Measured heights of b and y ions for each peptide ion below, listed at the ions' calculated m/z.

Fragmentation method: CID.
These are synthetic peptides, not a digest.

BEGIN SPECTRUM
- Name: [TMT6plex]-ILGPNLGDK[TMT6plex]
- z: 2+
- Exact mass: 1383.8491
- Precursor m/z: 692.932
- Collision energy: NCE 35
#Product m/z, norm. int., annotation
376.276, 999, y1
929.525, 979, y7
1009.588, 909, b8
1042.609, 859, y8
343.254, 609, b1
456.338, 599, b2
872.504, 500, y6
513.360, 380, b3
548.324, 300, y3
837.540, 170, b6
661.408, 160, y4
724.456, 120, b5
491.303, 70, y2
894.561, 70, b7
775.451, 50, y5
521.808, 40, y8^2
436.756, 30, y6^2
331.208, 20, y4^2
610.413, 10, b4
END SPECTRUM

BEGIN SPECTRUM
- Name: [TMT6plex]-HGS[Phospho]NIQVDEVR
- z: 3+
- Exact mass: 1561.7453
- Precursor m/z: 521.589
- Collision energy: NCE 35
#Product m/z, norm. int., annotation
617.325, 999, y5
473.721, 879, b6^2
745.384, 759, y6
409.692, 490, b5^2
274.187, 450, y2
645.290, 280, b9^2
818.376, 250, b5
373.196, 220, y6^2
403.230, 210, y3
580.769, 130, b8^2
353.150, 80, b4^2
694.824, 60, b10^2
175.119, 50, y1
429.738, 50, y7^2
705.292, 50, b4
367.229, 30, b1
486.759, 30, y8^2
858.468, 30, y7
309.166, 20, y5^2
598.769, 20, y10^2
946.435, 20, b6
END SPECTRUM

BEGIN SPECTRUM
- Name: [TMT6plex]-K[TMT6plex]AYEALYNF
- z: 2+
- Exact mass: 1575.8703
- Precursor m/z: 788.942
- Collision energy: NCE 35
#Product m/z, norm. int., annotation
567.850, 999, b6^2
649.381, 879, b7^2
706.403, 749, b8^2
511.308, 470, b5^2
475.789, 260, b4^2
1134.692, 190, b6
1021.608, 100, b5
1297.756, 100, b7
950.571, 80, b4
587.428, 40, b1
658.465, 40, b2
821.529, 40, b3
280.129, 30, y2
756.356, 30, y6
443.193, 20, y3
627.314, 20, y5
END SPECTRUM

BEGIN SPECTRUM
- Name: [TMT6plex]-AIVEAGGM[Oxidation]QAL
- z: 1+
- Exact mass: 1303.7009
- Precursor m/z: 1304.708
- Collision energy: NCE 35
#Product m/z, norm. int., annotation
1173.614, 999, b10
1102.576, 569, b9
642.402, 519, b4
713.440, 470, b5
827.482, 330, b7
974.518, 320, b8
770.461, 250, b6
513.360, 220, b3
414.291, 110, b2
663.313, 30, y7
792.356, 30, y8
891.424, 30, y9
1004.508, 30, y10
END SPECTRUM

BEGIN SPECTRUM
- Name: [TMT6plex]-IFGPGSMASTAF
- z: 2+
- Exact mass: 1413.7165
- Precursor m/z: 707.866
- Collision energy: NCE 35
#Product m/z, norm. int., annotation
496.240, 999, y5
490.323, 285, b2
919.491, 285, b7
925.408, 285, y10
990.528, 285, b8
343.254, 143, b1
1072.477, 143, y11
1077.560, 143, b9
1178.608, 143, b10
END SPECTRUM

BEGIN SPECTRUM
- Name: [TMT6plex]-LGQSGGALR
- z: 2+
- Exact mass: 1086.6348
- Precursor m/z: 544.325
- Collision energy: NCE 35
#Product m/z, norm. int., annotation
913.530, 999, b8
800.446, 909, b7
745.395, 799, y8
528.334, 390, b3
175.119, 360, y1
729.409, 360, b6
343.254, 340, b1
473.283, 160, y5
560.315, 150, y6
400.276, 140, b2
615.366, 130, b4
688.374, 110, y7
672.388, 100, b5
359.240, 70, y3
288.203, 50, y2
416.262, 30, y4
END SPECTRUM